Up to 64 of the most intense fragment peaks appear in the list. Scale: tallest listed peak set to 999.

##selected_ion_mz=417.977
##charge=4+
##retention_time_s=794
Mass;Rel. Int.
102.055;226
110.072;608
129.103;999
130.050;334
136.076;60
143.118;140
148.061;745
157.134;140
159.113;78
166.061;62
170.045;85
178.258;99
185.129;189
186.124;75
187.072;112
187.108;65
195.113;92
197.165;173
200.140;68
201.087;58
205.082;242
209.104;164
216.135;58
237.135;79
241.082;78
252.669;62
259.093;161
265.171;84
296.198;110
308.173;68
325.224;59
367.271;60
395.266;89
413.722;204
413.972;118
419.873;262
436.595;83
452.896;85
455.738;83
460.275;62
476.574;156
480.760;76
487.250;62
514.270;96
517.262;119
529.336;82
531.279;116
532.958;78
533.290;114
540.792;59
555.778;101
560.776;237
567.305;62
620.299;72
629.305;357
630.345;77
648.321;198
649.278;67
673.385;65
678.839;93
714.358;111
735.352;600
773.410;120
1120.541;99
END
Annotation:
148.061	y1
480.760	y9++
1120.541	y10
560.776	y10++
629.305	y11++
419.873	y11+++
678.839	y12++
452.896	y12+++
714.358	y13++
476.574	y13+++
514.270	y14+++
237.135	b6+++
130.050	y1-H2O
259.093	y2-H2O
620.299	y11-H2O++
296.198	b3-NH3
395.266	b4-NH3
413.722	parent-NH3++++
157.134	int. IA-CO
185.129	int. IA
200.140	int. AK
201.087	int. AE
308.173	int. AVH
102.055	imm. E
110.072	imm. H
413.972	parent-NH3++++ iso1
Possible identities:
#1 KIAVHC[+57.0215]TVRGAKAEE, 0.99
Elemental formula: C70H121N23O22S
Theoretical neutral mass: 1667.8777 Da
Bond coverage: 7 of 14
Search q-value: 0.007

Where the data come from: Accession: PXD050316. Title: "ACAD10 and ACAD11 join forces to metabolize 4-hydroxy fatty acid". Material from Homo sapiens was analysed. The study examines how ACAD10 and ACAD11 metabolize 4-hydroxy fatty acids and how ACAD10 is internally cleaved during maturation. This dataset contains proteomic analysis of HA-tagged ACAD10 pulled down from HepG2 cells, used to map the internal cleavage site of ACAD10 by searching with trypsin or GluC (semi-specific) digestion settings. Proteolysis: Glu-C. MS/MS on Orbitrap Fusion Lumos, fragmentation by HCD.